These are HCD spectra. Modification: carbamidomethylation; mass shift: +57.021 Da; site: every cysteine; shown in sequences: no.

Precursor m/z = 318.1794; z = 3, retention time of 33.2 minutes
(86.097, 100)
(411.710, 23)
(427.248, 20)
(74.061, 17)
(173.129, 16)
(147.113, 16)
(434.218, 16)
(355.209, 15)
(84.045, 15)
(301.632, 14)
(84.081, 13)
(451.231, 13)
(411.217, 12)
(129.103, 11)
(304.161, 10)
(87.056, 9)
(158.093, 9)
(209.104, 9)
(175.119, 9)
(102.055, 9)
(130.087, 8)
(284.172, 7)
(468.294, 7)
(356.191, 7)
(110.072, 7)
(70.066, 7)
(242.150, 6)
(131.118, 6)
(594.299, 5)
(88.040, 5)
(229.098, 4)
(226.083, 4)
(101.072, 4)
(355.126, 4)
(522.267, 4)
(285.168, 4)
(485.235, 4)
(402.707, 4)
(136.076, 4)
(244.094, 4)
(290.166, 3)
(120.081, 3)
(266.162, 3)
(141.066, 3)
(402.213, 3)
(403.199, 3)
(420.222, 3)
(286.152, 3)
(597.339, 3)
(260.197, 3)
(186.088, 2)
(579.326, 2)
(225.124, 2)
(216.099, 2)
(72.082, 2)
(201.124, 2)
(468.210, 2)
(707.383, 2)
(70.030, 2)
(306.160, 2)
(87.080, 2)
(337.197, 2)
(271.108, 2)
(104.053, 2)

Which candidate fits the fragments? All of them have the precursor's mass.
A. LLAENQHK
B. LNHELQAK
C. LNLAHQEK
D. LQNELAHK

D, that is, LQNELAHK.

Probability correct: 99%
Explained peaks: 147.113 y1, 74.061 y1(2+), 284.172 y2, 355.209 y3, 468.294 y4, 597.339 y5, 420.222 y7(2+), 242.150 b2, 356.191 b3, 485.235 b4, 129.103 y1-18, 130.087 y1-17, 266.162 y2-18, 337.197 y3-18, 579.326 y5-18, 290.166 y5-18(2+), 411.217 y7-18(2+), 411.710 y7-17(2+), 225.124 b2-17, 468.210 b4-17, 209.104 internal-AH, 216.099 internal-NE-28, 226.083 internal-NE-18, 244.094 internal-NE, 451.231 internal-ELAH, 84.045 imm(E-18), 84.081 imm(K-17), 86.097 imm(L/I), 87.056 imm(N), 101.072 imm(Q), 102.055 imm(E), 110.072 imm(H)